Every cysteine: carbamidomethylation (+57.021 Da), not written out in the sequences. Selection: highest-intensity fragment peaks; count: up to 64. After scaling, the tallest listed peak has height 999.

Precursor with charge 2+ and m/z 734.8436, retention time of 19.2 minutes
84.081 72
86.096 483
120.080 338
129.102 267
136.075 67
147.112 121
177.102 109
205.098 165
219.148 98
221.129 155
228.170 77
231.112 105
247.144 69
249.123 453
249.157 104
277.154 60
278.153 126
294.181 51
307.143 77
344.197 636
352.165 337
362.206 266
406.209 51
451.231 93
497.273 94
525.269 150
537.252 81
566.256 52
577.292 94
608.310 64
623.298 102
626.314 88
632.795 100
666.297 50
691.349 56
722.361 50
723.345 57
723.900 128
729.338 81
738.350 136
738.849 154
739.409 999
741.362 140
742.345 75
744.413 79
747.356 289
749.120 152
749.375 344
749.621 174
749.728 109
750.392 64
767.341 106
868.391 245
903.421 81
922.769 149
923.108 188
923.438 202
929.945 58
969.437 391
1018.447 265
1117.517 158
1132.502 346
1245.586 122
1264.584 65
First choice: GFFVDYYNTTNK
Match confidence: 0.99
Runners-up: none
Modified residues: none | Elemental formula: C69H93N15O21 | Mass error: +3.8 ppm | Explained intensity: 31% | Bonds covered: 7 of 11 | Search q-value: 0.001 | Source protein: A-kinase anchoring protein 3 (AKAP3, A0A3Q2HIA1) | Order not fixed by the main ion series: G1-F2, N8-T9, T10-N11
What each peak is: imm. K-NH3 84.081 | imm. F 120.080 | y1-H2O 129.102 | imm. Y 136.075 | y1 147.112 | a2 177.102 | b2 205.098 | y3-H2O 344.197 | b3 352.165 | y3 362.206 | b4 451.231 | b5 566.256 | y5 577.292 | y10²⁺ 632.795 | y7 903.421 | y8 1018.447 | y9 1117.517 | y10 1264.584

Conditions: Sample species: Equus caballus. Sample conditions: material: spermatozoa; method: UHPLC-Q-TOF MS/MS, positive mode. Cleaved with trypsin. The spectra were recorded with CID fragmentation.